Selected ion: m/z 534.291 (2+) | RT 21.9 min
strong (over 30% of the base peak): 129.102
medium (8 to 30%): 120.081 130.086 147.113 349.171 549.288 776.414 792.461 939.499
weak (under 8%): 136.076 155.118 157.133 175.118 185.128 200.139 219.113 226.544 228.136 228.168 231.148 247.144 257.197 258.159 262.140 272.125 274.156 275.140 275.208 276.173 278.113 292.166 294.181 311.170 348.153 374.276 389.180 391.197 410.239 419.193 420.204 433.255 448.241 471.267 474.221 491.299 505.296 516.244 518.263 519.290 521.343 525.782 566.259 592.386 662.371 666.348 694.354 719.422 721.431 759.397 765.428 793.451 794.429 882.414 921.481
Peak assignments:
y1	147.113
y2	262.140
y3	349.171
y4	448.241
y5	549.288
y6	662.371
y7	776.414
b2	292.166
b4	519.290
y1-H2O	129.102
y1-NH3	130.086
y7-NH3	759.397
b2-H2O	274.156
b2-NH3	275.140
b3-NH3	389.180
a4	491.299
precursor-NH3++	525.782
int(YNI)	391.197
imm. Y	136.076
Best match: KYNITVSDK 99%
PTMs: none; Molecular formula: C47H78N12O16; Monoisotopic mass: 1066.5659 Da; Share of listed intensity explained: 56%; Species: Fervidobacterium pennivorans

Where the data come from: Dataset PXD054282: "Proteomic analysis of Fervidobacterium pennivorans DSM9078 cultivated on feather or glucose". The biological source of the sample is Fervidobacterium pennivorans DSM 9078. Sample conditions: strain: DSM 9078; genome: CP003260. The digest was prepared with trypsin. Spectrometer: Orbitrap Exploris 480.